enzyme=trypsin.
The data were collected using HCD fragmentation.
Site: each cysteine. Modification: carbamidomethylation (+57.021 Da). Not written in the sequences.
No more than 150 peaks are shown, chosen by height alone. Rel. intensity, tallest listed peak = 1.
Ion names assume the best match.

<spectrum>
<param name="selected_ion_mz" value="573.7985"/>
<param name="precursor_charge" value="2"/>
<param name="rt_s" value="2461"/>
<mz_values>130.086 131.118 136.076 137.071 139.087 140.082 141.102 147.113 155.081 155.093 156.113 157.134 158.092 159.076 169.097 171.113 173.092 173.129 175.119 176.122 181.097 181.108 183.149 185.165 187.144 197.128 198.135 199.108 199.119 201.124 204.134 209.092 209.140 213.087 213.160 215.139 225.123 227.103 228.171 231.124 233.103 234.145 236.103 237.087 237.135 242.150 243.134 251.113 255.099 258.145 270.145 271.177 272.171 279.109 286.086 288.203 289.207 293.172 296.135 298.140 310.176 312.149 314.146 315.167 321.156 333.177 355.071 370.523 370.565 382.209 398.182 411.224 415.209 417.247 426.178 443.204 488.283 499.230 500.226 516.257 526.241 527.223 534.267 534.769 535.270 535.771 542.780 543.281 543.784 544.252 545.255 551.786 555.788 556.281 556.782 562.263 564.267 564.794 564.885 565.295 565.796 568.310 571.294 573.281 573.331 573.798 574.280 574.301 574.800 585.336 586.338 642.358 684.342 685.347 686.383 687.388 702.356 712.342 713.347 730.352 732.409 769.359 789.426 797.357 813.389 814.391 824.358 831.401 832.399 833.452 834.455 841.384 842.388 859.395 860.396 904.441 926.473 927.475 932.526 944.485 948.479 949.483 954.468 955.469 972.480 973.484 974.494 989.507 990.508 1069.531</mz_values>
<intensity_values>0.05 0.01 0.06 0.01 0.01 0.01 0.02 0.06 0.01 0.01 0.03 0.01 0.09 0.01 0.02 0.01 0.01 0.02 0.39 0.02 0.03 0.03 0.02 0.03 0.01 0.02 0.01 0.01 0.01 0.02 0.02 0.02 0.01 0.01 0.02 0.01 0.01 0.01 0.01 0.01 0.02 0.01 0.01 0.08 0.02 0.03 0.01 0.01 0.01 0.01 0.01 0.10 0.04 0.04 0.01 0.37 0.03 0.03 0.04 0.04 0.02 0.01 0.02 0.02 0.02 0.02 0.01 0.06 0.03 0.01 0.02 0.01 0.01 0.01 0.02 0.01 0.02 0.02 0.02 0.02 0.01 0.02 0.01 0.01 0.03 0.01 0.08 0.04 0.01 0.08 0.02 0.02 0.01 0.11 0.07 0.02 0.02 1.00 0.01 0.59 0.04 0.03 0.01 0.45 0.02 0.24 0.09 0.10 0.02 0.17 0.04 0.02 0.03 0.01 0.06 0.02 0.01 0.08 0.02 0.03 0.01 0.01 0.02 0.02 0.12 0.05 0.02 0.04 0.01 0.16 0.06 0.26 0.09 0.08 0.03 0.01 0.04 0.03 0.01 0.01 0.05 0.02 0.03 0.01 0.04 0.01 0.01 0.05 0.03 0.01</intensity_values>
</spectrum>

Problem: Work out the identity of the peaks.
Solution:
m/z 175.119: y1+ +R
m/z 288.203: y2+ +L
m/z 417.247: y3+ +E
m/z 488.283: y4+ +A
m/z 585.336: y5+ +P
m/z 293.172: y5++
m/z 686.383: y6+ +T
m/z 833.452: y7+ +F
m/z 948.479: y8+ +D
m/z 199.119: b1+ +[+42.0106]-R
m/z 314.146: b2+ +D
m/z 562.263: b4+ +FT
m/z 730.352: b6+ +PA
m/z 859.395: b7+ +E
m/z 972.480: b8+ +L
m/z 158.092: y1-NH3+
m/z 271.177: y2-NH3+
m/z 568.310: y5-NH3+
m/z 296.135: b2-H2O+
m/z 443.204: b3-H2O+
m/z 544.252: b4-H2O+
m/z 321.156: b5-H2O++
m/z 712.342: b6-H2O+
m/z 841.384: b7-H2O+
m/z 954.468: b8-H2O+
m/z 534.267: a4+
m/z 702.356: a6+
m/z 831.401: a7+
m/z 944.485: a8+
m/z 564.794: precursor-H2O++
m/z 573.798: precursor++
m/z 141.102: internal PA-CO
m/z 169.097: internal PA
m/z 171.113: internal TP-CO
m/z 181.097: internal TP-H2O
m/z 199.108: internal TP
m/z 215.139: internal EL-CO
m/z 225.123: internal EL-H2O
m/z 243.134: internal EL
m/z 270.145: internal TPA
m/z 298.140: internal PAE
m/z 411.224: internal PAEL
m/z 176.122: y1+ 13C
m/z 289.207: y2+ 13C
m/z 545.255: b4-H2O+ 13C
m/z 565.295: precursor-H2O++ 13C
m/z 565.796: precursor-H2O++ 13C2
m/z 574.301: precursor++ 13C
m/z 574.800: precursor++ 13C2
m/z 586.338: y5+ 13C
m/z 687.388: y6+ 13C
m/z 713.347: b6-H2O+ 13C
m/z 832.399: a7+ 13C
m/z 834.455: y7+ 13C
m/z 842.388: b7-H2O+ 13C
m/z 860.396: b7+ 13C
m/z 949.483: y8+ 13C
m/z 955.469: b8-H2O+ 13C
m/z 973.484: b8+ 13C
m/z 974.494: b8+ 13C2

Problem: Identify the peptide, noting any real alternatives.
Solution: [+42.0106]-RDFTPAELR
P(correct): 99%

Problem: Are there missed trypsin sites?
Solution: 1 (after R1).

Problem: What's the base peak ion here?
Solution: The annotation at m/z 564.794 is precursor-H2O++, which stands for the whole peptide after loss of water.

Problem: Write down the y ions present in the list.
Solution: y1, y2, y3, y4, y5, y6, y7 and y8.

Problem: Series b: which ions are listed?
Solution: b1, b2, b4, b6, b7 and b8.